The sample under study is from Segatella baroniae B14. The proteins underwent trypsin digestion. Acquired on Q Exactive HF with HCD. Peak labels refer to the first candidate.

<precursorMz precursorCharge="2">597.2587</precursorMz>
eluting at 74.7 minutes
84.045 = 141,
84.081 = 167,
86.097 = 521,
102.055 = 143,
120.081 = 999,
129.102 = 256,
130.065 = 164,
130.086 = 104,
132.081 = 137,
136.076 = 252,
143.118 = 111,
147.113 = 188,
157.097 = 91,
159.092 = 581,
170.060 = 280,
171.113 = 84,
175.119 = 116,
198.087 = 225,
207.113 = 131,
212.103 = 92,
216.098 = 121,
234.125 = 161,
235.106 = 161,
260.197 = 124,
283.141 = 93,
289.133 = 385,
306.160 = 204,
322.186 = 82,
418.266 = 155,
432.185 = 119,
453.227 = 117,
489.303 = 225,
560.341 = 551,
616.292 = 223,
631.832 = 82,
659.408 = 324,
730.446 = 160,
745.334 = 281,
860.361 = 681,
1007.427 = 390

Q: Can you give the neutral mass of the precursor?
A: First m/z − 1.00728, then × 2: 1192.503 Da.

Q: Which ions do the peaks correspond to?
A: {"imm(E-H2O)": 84.045, "imm(E)": 102.055, "imm(F)": 120.081, "imm(Y)": 136.076, "imm(W)": 159.092, "y1": 175.119, "a2": 306.160, "y2": 322.186, "y3": 453.227, "y4": 616.292, "y5": 745.334, "y6": 860.361, "y7": 1007.427}

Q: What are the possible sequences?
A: WFDEYMFR
Confidence in the match: secure

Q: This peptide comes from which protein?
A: Aminopeptidase (pepC, D8DUW6), residues 427 to 434.